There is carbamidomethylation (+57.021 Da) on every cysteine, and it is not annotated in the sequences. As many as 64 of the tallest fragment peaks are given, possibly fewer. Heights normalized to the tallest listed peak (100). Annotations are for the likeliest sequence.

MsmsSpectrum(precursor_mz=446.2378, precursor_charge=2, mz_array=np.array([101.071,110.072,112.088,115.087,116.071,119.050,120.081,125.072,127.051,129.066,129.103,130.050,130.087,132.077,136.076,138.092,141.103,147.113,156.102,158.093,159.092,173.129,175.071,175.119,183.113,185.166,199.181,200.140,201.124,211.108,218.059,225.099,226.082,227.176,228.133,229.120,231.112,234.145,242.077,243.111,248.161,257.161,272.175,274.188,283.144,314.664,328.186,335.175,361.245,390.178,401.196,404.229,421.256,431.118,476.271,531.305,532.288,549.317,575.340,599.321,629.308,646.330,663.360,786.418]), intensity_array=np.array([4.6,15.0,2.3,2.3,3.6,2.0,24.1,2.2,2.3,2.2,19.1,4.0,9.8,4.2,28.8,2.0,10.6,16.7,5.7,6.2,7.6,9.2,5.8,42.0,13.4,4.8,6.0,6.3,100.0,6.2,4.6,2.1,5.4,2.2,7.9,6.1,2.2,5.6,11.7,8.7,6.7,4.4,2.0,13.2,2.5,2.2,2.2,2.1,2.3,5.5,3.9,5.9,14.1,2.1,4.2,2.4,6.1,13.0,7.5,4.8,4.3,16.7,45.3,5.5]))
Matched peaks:
175.119 y1 +R
274.188 y2 +V
421.256 y3 +F
549.317 y4 +Q
663.360 y5 +N
229.120 b2 +DL
158.093 y1-NH3
257.161 y2-NH3
404.229 y3-NH3
531.305 y4-H2O
532.288 y4-NH3
646.330 y5-NH3
211.108 b2-H2O
201.124 a2
200.140 internal-LN-CO
228.133 internal-LN
243.111 internal-NQ
390.178 internal-NQF
101.071 imm Q
112.088 imm R-NH3
120.081 imm F
Peptide: DLNQFVR
Conf.: 0.99
PTMs: none
Precursor error: +0.0 ppm
Share of listed intensity explained: 56%
Backbone bonds with an ion: 5 of 6
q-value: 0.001
Organism: Neurospora crassa
Precursor neutral mass: 890.461 Da
Stretches of unproven order: D1-L2

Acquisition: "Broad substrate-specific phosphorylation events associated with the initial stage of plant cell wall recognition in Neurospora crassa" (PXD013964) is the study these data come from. Sampled organism(s): Neurospora crassa. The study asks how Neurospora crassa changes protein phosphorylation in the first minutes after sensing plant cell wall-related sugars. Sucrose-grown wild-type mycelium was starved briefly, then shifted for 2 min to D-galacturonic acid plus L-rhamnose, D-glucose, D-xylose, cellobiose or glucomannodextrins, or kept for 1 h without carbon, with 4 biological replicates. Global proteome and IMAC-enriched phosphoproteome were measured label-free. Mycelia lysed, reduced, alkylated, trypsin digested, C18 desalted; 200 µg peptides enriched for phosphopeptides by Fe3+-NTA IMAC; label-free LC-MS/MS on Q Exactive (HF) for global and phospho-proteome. Conditions of this sample: strain: FGSC 2489; genotype: wild type; medium: Vogel's salts, pre-grown on 2% sucrose; treatment: D-xylose; dose: 2 mM; time: 2 minute. The proteins had been digested by trypsin.